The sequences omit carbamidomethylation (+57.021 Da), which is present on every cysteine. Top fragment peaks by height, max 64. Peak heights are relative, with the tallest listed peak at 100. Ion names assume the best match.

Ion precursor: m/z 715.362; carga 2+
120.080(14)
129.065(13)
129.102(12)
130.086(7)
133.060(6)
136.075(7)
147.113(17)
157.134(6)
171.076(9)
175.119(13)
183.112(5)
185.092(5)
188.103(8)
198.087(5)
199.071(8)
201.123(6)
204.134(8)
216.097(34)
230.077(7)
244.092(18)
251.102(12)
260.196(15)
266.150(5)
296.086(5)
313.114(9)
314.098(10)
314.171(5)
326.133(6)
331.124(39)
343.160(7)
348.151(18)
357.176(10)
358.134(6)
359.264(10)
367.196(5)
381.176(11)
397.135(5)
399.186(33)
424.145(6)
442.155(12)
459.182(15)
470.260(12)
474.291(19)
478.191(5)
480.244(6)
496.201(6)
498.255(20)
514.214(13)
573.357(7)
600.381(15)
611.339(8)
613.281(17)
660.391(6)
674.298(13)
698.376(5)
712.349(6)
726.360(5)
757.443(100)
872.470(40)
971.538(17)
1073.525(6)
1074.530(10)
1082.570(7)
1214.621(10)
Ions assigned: 147.113 y1 +K | 260.196 y2 +L | 359.264 y3 +V | 474.291 y4 +D | 573.357 y5 +V | 660.391 y6 +S | 757.443 y7 +P | 872.470 y8 +D | 971.538 y9 +V | 1214.621 y11 +DQ | 216.097 b2 +TN | 331.124 b3 +D | 459.182 b4 +Q | 129.102 y1-H2O | 130.086 y1-NH3 | 1082.570 y10-NH3 | 198.087 b2-H2O | 199.071 b2-NH3 | 313.114 b3-H2O | 314.098 b3-NH3 | 442.155 b4-NH3 | 188.103 a2 | 185.092 int. PS | 230.077 int. ND | 244.092 int. DQ | 314.171 int. VDV | 343.160 int. DQV | 358.134 int. NDQ | 399.186 int. VDPS | 498.255 int. PSVDV | 611.339 int. PSVDVL
Sequence: TNDQVDPSVDVLK
Chance of being right: 0.99
Other possibilities: none found
PTMs: none | Backbone bonds with an ion: 11 of 12 | Taxon: Homo sapiens | Order not shown by the fragments: T1-N2

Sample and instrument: Species of origin: Homo sapiens. Sample details: clinical group: histologically normal; time: adult; material: B cells; extract: basic reversed-phase peptide fractionation; method: basic reversed-phase fractionation, LTQ Orbitrap Elite; fraction: 19. Which fragmentation method? HCD.